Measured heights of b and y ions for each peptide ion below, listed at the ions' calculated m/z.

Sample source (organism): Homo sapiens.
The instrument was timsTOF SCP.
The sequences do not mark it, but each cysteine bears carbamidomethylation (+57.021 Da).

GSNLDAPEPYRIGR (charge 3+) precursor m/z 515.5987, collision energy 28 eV
mz = 259.104; relInt = 14; ann = b3
mz = 345.224; relInt = 21; ann = y3
mz = 372.188; relInt = 22; ann = b4
mz = 381.224; relInt = 29; ann = y6^2+
mz = 494.272; relInt = 55; ann = y8^2+
mz = 501.326; relInt = 11; ann = y4
mz = 529.791; relInt = 79; ann = y9^2+
mz = 558.252; relInt = 28; ann = b6
mz = 587.304; relInt = 100; ann = y10^2+
mz = 643.846; relInt = 52; ann = y11^2+
mz = 664.389; relInt = 11; ann = y5
mz = 700.868; relInt = 25; ann = y12^2+
mz = 744.384; relInt = 11; ann = y13^2+
mz = 761.442; relInt = 12; ann = y6
mz = 890.484; relInt = 11; ann = y7
mz = 987.537; relInt = 5; ann = y8

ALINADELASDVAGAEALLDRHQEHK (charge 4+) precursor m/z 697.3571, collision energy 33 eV
mz = 284.172; relInt = 27; ann = y2
mz = 412.255; relInt = 53; ann = b4
mz = 483.293; relInt = 62; ann = b5
mz = 531.776; relInt = 71; ann = y8^2+
mz = 688.357; relInt = 86; ann = y11^2+
mz = 727.362; relInt = 38; ann = b7
mz = 752.387; relInt = 76; ann = y13^2+
mz = 787.905; relInt = 100; ann = y14^2+
mz = 840.446; relInt = 37; ann = b8
mz = 894.953; relInt = 68; ann = y16^2+

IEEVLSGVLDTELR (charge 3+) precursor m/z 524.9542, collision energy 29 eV
mz = 243.134; relInt = 62; ann = b2
mz = 372.177; relInt = 26; ann = b3
mz = 417.246; relInt = 46; ann = y3
mz = 471.245; relInt = 60; ann = b4
mz = 518.293; relInt = 37; ann = y4
mz = 633.320; relInt = 100; ann = y5
mz = 728.383; relInt = 52; ann = b7
mz = 730.386; relInt = 32; ann = y13^2+
mz = 746.404; relInt = 40; ann = y6
mz = 827.451; relInt = 61; ann = b8
mz = 845.473; relInt = 33; ann = y7
mz = 902.494; relInt = 54; ann = y8
mz = 989.526; relInt = 39; ann = y9

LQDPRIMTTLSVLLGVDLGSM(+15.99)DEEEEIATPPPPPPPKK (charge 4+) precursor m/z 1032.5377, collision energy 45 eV
mz = 372.261; relInt = 30; ann = y3
mz = 477.792; relInt = 71; ann = y9^2+
mz = 566.366; relInt = 30; ann = y5
mz = 585.321; relInt = 55; ann = b10^2+
mz = 610.331; relInt = 42; ann = b5
mz = 628.837; relInt = 18; ann = b11^2+
mz = 678.371; relInt = 66; ann = b12^2+
mz = 723.415; relInt = 58; ann = b6
mz = 734.913; relInt = 100; ann = b13^2+
mz = 760.472; relInt = 30; ann = y7
mz = 791.455; relInt = 39; ann = b14^2+
mz = 935.975; relInt = 52; ann = y17^2+
mz = 954.577; relInt = 29; ann = y9
mz = 955.503; relInt = 57; ann = b8
mz = 1055.625; relInt = 43; ann = y10
mz = 1081.520; relInt = 47; ann = y20^2+
mz = 1129.100; relInt = 5; ann = b21^2+
mz = 1169.635; relInt = 13; ann = b10
mz = 1195.575; relInt = 19; ann = y22^2+
mz = 1245.109; relInt = 41; ann = y23^2+
mz = 1273.620; relInt = 37; ann = y24^2+
mz = 1355.735; relInt = 22; ann = b12
mz = 1444.699; relInt = 40; ann = b26^2+

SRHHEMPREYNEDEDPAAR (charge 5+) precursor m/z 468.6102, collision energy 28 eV
mz = 207.627; relInt = 63; ann = y4^2+
mz = 246.156; relInt = 55; ann = y2
mz = 317.193; relInt = 62; ann = y3
mz = 324.154; relInt = 5; ann = b5^2+
mz = 381.199; relInt = 77; ann = b3
mz = 414.246; relInt = 100; ann = y4
mz = 518.258; relInt = 15; ann = b4
mz = 529.273; relInt = 13; ann = y5
mz = 590.249; relInt = 16; ann = y10^2+
mz = 647.301; relInt = 43; ann = b5
mz = 658.315; relInt = 63; ann = y6
mz = 778.341; relInt = 55; ann = b6
mz = 783.847; relInt = 43; ann = b12^2+
mz = 841.360; relInt = 68; ann = b13^2+

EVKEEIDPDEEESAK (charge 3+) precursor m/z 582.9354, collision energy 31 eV
mz = 305.182; relInt = 42; ann = y3
mz = 357.213; relInt = 21; ann = b3
mz = 422.208; relInt = 52; ann = b7^2+
mz = 434.225; relInt = 17; ann = y4
mz = 452.698; relInt = 100; ann = y8^2+
mz = 486.256; relInt = 47; ann = b4
mz = 510.212; relInt = 63; ann = y9^2+
mz = 563.267; relInt = 58; ann = y5
mz = 615.298; relInt = 31; ann = b5
mz = 657.291; relInt = 19; ann = b11^2+
mz = 692.310; relInt = 30; ann = y6
mz = 728.383; relInt = 28; ann = b6
mz = 759.844; relInt = 43; ann = y13^2+
mz = 807.337; relInt = 83; ann = y7
mz = 843.409; relInt = 72; ann = b7
mz = 904.389; relInt = 100; ann = y8
mz = 1019.416; relInt = 46; ann = y9
mz = 1184.532; relInt = 31; ann = b10

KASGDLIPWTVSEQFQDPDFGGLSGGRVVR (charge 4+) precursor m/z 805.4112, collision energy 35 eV
mz = 535.287; relInt = 57; ann = b10^2+
mz = 572.304; relInt = 33; ann = b6
mz = 628.338; relInt = 42; ann = b12^2+
mz = 658.857; relInt = 73; ann = y13^2+
mz = 685.388; relInt = 76; ann = b7
mz = 716.371; relInt = 64; ann = y14^2+
mz = 780.400; relInt = 100; ann = y15^2+
mz = 917.963; relInt = 69; ann = y17^2+
mz = 982.485; relInt = 64; ann = y18^2+
mz = 1026.001; relInt = 16; ann = y19^2+
mz = 1069.568; relInt = 36; ann = b10

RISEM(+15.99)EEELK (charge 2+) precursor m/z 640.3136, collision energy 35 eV
mz = 260.197; relInt = 100; ann = y2
mz = 357.224; relInt = 70; ann = b3
mz = 389.239; relInt = 7; ann = y3
mz = 486.267; relInt = 76; ann = b4
mz = 633.302; relInt = 89; ann = b5
mz = 647.325; relInt = 60; ann = y5
mz = 762.345; relInt = 41; ann = b6
mz = 891.388; relInt = 50; ann = b7
mz = 923.403; relInt = 7; ann = y7
mz = 1020.430; relInt = 24; ann = b8
mz = 1133.514; relInt = 37; ann = b9